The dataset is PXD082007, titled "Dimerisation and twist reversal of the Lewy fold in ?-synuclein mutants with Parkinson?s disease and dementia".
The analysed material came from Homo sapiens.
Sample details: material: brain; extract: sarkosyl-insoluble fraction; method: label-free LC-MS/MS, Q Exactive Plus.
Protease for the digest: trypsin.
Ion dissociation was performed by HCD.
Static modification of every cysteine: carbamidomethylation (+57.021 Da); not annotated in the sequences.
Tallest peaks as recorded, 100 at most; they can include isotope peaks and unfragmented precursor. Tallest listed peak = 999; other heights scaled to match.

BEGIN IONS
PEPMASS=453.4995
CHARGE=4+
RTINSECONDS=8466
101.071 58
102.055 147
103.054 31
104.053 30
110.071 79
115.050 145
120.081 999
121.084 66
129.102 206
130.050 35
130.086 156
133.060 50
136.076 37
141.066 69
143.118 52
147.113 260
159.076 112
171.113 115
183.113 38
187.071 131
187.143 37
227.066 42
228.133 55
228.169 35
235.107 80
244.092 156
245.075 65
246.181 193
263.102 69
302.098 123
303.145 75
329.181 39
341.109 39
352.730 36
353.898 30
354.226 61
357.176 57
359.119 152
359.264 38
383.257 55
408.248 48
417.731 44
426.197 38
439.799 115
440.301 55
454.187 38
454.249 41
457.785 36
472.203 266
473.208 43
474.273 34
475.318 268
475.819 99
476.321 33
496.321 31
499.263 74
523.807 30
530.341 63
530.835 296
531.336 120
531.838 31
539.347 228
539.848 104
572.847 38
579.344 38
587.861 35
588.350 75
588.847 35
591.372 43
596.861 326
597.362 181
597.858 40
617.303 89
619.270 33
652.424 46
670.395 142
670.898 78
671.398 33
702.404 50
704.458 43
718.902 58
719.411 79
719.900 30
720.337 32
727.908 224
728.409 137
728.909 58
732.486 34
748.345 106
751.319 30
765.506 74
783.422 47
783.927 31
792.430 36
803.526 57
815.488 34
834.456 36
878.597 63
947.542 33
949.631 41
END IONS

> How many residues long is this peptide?
It has 16 residues.

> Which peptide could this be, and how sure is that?
#1 LGGEDFDQALLRHIVK (prob. 0.99)

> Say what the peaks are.
101.071 (imm(Q)) | 102.055 (imm(E)) | 110.071 (imm(H)) | 115.050 (internal-GG) | 120.081 (imm(F)) | 121.084 (imm(F) iso1) | 129.102 (y1-H2O) | 130.086 (y1-NH3) | 143.118 (a2) | 147.113 (y1) | 159.076 (internal-GE-CO) | 171.113 (b2) | 187.071 (internal-GE) | 227.066 (internal-ED-H2O) | 228.133 (b3) | 228.169 (y2-H2O) | 235.107 (internal-DF-CO) | 244.092 (internal-DQ) | 245.075 (internal-ED) | 246.181 (y2) | 263.102 (internal-DF) | 302.098 (internal-GED) | 329.181 (a4) | 357.176 (b4) | 359.119 (internal-GGED) | 359.264 (y3) | 383.257 (y6^2) | 439.799 (y7^2) | 440.301 (y7^2 iso1) | 472.203 (b5) | 473.208 (b5 iso1) | 475.318 (y8^2) | 475.819 (y8^2 iso1) | 476.321 (y8^2 iso2) | 496.321 (y4) | 530.835 (y9-NH3^2) | 531.336 (y9-NH3^2 iso1) | 531.838 (y9-NH3^2 iso2) | 539.347 (y9^2) | 539.848 (y9^2 iso1) | 587.861 (y10-H2O^2) | 588.350 (y10-NH3^2) | 588.847 (y10-NH3^2 iso1) | 596.861 (y10^2) | 597.362 (y10^2 iso1) | 597.858 (y10^2 iso2) | 619.270 (b6) | 652.424 (y5) | 670.395 (y11^2) | 670.898 (y11^2 iso1) | 671.398 (y11^2 iso2) | 718.902 (y12-H2O^2) | 727.908 (y12^2) | 728.409 (y12^2 iso1) | 728.909 (y12^2 iso2) | 765.506 (y6) | 783.422 (y13-H2O^2) | 783.927 (y13-H2O^2 iso1) | 792.430 (y13^2) | 878.597 (y7) | 949.631 (y8)

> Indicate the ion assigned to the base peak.
m/z 120.081 = imm(F); the immonium ion of phenylalanine.

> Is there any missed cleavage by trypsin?
Missed cleavages: 1; C-terminal to R12.

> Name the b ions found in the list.
b2, b3, b4, b5 and b6.